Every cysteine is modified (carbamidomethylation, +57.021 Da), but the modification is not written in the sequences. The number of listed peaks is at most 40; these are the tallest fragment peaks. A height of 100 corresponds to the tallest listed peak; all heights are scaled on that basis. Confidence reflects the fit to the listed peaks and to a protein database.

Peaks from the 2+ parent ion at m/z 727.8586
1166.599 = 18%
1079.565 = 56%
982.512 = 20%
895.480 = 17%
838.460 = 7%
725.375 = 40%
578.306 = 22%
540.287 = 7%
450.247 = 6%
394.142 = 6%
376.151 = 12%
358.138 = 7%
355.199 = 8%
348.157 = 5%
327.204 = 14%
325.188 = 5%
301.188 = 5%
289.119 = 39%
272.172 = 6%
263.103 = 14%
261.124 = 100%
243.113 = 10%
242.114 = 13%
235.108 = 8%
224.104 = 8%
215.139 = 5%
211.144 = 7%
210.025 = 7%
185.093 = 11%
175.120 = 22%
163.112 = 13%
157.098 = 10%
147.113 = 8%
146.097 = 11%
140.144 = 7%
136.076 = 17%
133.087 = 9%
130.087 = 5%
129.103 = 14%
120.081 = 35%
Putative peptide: [Delta:H(2)C(2)]-DFSPSGIFGAFQR [80%] or none of these [20%]
Observed mass: 1453.703 Da
Matched peaks:
1166.599 = 18% = y11
1079.565 = 56% = y10
982.512 = 20% = y9
895.480 = 17% = y8
838.460 = 7% = y7
725.375 = 40% = y6
578.306 = 22% = y5
540.287 = 7% = y10^2+
450.247 = 6% = y3
394.142 = 6% = unknown
376.151 = 12% = b3
358.138 = 7% = b3-18
355.199 = 8% = PSGI internal
348.157 = 5% = a3
327.204 = 14% = unknown
325.188 = 5% = unknown
301.188 = 5% = unknown
289.119 = 39% = b2
272.172 = 6% = unknown
263.103 = 14% = unknown
261.124 = 100% = a2
243.113 = 10% = unknown
242.114 = 13% = PSG internal
235.108 = 8% = FS internal
224.104 = 8% = PSG-18 internal
215.139 = 5% = unknown
211.144 = 7% = unknown
210.025 = 7% = unknown
185.093 = 11% = SP internal
175.120 = 22% = y1
163.112 = 13% = unknown
157.098 = 10% = SP-28 internal
147.113 = 8% = unknown
146.097 = 11% = unknown
140.144 = 7% = unknown
136.076 = 17% = unknown
133.087 = 9% = unknown
130.087 = 5% = unknown
129.103 = 14% = unknown
120.081 = 35% = immonium F

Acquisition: Origin (species): Homo sapiens. Anti-Flag affinity gel immunoprecipitation from Panc-1 lysates, Flag-peptide elution, gel electrophoresis with silver stain, LC-MS/MS on Q Exactive Plus. Sample conditions: strain: Panc-1; material: pancreatic ductal adenocarcinoma cells; treatment: pull-down with bait Flag-PAI-1; extract: anti-Flag immunoprecipitate. Enzyme: trypsin. Mass spectrometer Q Exactive Plus, fragmentation HCD.